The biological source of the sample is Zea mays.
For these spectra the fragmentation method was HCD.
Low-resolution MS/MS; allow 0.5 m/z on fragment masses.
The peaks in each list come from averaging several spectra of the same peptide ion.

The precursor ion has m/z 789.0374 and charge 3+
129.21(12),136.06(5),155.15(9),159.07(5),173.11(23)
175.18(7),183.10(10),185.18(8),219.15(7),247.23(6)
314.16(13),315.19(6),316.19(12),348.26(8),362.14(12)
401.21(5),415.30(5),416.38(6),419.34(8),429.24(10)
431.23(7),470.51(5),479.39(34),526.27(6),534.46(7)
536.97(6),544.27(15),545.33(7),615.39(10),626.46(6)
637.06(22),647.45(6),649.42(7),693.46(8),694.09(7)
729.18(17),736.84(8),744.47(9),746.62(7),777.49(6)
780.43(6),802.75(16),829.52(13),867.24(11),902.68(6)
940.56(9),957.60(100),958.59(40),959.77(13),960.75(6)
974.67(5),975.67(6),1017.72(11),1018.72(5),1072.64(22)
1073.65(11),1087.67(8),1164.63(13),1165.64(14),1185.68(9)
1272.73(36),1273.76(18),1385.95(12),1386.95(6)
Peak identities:
129.21	y1-H2O
173.11	a2
183.10	b2-H2O
314.16	b3-H2O
416.38	y3
429.24	b4-H2O
479.39	y8^2
536.97	y9^2
544.27	b5-H2O
615.39	y5-NH3 or b6-H2O
637.06	y11^2
647.45	b12^2
693.46	y12^2
729.18	y13^2
744.47	b14-H2O^2 or b7-H2O
746.62	y6
802.75	y14^2
867.24	y15^2
940.56	y8-NH3
957.60	y8
958.59	y8 iso1
975.67	b18^2
1017.72	y18^2
1072.64	y9
1073.65	y9 iso1
1185.68	y10
1272.73	y11
1273.76	y11 iso1
1385.95	y12
1386.95	y12 iso1
Peptide candidates:
1) EAMDDAEFAISLDPNNSELRK (secure)
Elemental formula: C99H157N27O38S | Calculated mass: 2364.0904 Da | Explained intensity: 67% | Backbone bonds with an ion: 11 of 20